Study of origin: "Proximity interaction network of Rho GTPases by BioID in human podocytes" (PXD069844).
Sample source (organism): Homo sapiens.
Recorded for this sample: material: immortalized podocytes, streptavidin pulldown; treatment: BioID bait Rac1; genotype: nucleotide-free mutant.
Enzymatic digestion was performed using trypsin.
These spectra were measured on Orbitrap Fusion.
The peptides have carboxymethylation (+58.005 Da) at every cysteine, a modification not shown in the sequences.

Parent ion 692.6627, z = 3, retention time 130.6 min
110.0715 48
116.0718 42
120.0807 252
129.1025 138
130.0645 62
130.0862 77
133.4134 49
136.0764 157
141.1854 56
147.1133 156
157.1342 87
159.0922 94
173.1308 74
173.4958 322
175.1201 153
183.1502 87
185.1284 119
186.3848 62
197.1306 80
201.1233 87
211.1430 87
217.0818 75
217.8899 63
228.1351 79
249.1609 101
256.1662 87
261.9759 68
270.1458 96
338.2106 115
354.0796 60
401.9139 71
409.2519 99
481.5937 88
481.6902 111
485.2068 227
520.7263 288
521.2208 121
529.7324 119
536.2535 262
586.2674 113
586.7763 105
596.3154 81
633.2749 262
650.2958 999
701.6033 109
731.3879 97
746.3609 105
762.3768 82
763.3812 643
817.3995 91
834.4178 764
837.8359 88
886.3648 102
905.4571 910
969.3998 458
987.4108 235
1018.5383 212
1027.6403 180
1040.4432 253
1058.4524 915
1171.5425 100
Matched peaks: 157.1342 -> int(AI-CO) | 175.1201 -> y1 | 185.1284 -> int(AI) | 228.1351 -> int(LN) | 256.1662 -> int(AIA) | 536.2535 -> y4 | 633.2749 -> y5-NH3 | 650.2958 -> y5 | 746.3609 -> y6-NH3 | 763.3812 -> y6 | 817.3995 -> y7-NH3 | 834.4178 -> y7 | 886.3648 -> b8 | 905.4571 -> y8 | 969.3998 -> b9-H2O | 987.4108 -> b9 | 1018.5383 -> y9 | 1040.4432 -> b10-H2O | 1058.4524 -> b10 | 1171.5425 -> b11
Top hit: APGQLECETAIAALNSCLR [almost certain, 99%]
Molecular formula: C85H142N24O32S2
Error: -0.0 ppm
Intensity explained: 60%
Backbone bonds with an ion: 9 of 18
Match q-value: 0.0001